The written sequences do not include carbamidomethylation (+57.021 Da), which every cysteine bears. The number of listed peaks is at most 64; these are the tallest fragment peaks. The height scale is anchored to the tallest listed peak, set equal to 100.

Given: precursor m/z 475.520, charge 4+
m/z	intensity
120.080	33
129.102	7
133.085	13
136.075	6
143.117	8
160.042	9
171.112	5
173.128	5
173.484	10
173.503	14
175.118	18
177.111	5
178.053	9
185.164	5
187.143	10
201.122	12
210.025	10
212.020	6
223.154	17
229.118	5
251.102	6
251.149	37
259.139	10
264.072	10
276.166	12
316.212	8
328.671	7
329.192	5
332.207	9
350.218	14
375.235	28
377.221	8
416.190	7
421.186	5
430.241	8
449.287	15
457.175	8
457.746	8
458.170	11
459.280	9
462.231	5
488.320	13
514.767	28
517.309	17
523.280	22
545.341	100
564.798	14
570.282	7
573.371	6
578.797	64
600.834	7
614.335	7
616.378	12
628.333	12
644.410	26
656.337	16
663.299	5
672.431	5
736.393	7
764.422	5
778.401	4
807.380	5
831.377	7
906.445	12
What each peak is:
mz,ion
175.118,y1 +R
276.166,y2 +T
375.235,y3 +V
488.320,y4 +L
545.341,y5 +G
644.410,y6 +V
251.149,b2 +HL
350.218,b3 +V
449.287,b4 +V
457.746,b8^2+
514.767,b9^2+ +N
578.797,b10^2+ +Q
628.333,b11^2+ +V
259.139,y2-NH3
332.207,b3-H2O
570.282,b10-NH3^2+
223.154,a2
143.117,int. GL-CO
171.112,int. GL
173.128,int. VT-CO
201.122,int. VT
ID: HLVVVDNHNQVVGLVTR, very strong
Explained intensity: 53%; Backbone bonds with an ion: 12 of 16; Source protein: H(+)/Cl(-) exchange transporter 7 (Clcn7, O70496); Protein positions: 766-782; Measured neutral mass: 1898.051 Da; Residues whose order the peaks leave open: H1-L2, V5-H8

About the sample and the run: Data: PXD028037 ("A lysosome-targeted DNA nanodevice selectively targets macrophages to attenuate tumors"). The biological material was derived from Mus musculus. The proteins underwent trypsin digestion. Instrument used: Orbitrap Fusion Lumos. Fragmentation used: HCD.